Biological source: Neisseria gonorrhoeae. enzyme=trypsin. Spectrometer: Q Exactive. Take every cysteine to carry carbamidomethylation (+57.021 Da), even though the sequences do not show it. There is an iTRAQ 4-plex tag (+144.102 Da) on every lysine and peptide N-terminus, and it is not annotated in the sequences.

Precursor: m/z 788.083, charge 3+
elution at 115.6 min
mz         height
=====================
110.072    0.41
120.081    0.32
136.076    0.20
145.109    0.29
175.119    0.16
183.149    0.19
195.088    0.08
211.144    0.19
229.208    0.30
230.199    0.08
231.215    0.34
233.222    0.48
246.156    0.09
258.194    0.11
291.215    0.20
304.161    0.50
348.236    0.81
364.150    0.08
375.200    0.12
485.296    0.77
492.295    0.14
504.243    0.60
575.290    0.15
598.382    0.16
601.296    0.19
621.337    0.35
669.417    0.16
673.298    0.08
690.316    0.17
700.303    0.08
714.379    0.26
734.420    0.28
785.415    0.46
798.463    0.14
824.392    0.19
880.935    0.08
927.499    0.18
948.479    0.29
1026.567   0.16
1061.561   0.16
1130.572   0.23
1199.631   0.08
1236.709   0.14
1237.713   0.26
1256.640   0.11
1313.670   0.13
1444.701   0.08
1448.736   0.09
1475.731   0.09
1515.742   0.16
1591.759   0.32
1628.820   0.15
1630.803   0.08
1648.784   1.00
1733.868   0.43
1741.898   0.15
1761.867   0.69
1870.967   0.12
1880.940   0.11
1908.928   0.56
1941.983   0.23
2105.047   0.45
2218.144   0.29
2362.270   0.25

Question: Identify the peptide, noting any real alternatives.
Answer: IYAELLAAGADVLLDDRDER
ID confidence: 0.99

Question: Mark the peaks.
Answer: 175.119 (y1), 304.161 (y2), 575.290 (y4), 690.316 (y5), 1130.572 (y9), 1444.701 (y13), 1515.742 (y14), 1628.820 (y15), 1741.898 (y16), 1941.983 (y18), 2105.047 (y19), 258.194 (b1), 492.295 (b3), 621.337 (b4), 734.420 (b5), 230.199 (a1), 364.150 (YAE internal), 136.076 (imm. Y), 145.109 (intact tag)
Likely co-fragmented peptide: TEEPIAYLHGGYDGIFPLVEEALHGK (4+), giving 291.215 (y1), 348.236 (y2), 375.200 (b2), 485.296 (y3), 504.243 (b3), 598.382 (y4), 601.296 (b4), 669.417 (y5), 714.379 (b5), 785.415 (b6), 798.463 (y6), 927.499 (y7), 948.479 (b7), 1026.567 (y8), 1061.561 (b8), 1236.709 (y10), 1475.731 (b12)